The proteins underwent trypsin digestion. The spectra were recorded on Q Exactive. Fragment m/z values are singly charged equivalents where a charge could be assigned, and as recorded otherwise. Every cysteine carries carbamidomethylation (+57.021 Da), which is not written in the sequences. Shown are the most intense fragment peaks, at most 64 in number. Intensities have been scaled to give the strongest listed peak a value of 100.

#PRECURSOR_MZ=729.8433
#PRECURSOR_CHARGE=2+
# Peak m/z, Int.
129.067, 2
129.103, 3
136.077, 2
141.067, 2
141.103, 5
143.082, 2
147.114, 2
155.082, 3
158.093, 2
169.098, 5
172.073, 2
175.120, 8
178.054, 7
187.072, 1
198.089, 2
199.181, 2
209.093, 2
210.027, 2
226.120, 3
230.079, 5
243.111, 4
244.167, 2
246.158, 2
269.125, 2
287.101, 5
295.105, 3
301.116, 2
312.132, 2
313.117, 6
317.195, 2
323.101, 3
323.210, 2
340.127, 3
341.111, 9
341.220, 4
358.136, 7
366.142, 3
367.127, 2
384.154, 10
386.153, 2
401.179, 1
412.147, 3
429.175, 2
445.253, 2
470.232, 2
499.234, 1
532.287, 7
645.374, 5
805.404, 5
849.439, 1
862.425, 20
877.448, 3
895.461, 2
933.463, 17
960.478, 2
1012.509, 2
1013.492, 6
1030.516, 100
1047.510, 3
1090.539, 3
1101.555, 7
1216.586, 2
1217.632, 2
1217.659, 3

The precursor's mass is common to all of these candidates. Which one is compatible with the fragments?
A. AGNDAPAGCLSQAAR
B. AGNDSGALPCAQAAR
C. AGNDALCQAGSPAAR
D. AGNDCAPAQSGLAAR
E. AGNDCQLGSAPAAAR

Pick A, AGNDAPAGCLSQAAR.

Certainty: secure
Matched peaks: 1030.516 = y(10) | 862.425 = y(8) | 933.463 = y(9) | 341.111 = b(4)-17 | 175.120 = y(1) | 1101.555 = y(11) | 532.287 = y(5) | 358.136 = b(4) | 1013.492 = y(10)-17 | 805.404 = y(7) | 645.374 = y(6) | 230.079 = int. ND | 287.101 = int. GND | 169.098 = int. AP | 141.103 = int. AP-28 | 243.111 = b(3) | 340.127 = b(4)-18 | 412.147 = b(5)-17 | 226.120 = int. PAG | 246.158 = y(2) | 172.073 = int. GN | 317.195 = y(3) | 386.153 = int. PAGC | 129.067 = b(2) | 158.093 = y(1)-17 | 1012.509 = y(10)-18 | 143.082 = int. AA | 301.116 = int. NDA | 429.175 = b(5) | 1216.586 = y(12) | 445.253 = y(4) | 401.179 = a(5) | 187.072 = int. DA | 499.234 = int. PAGCL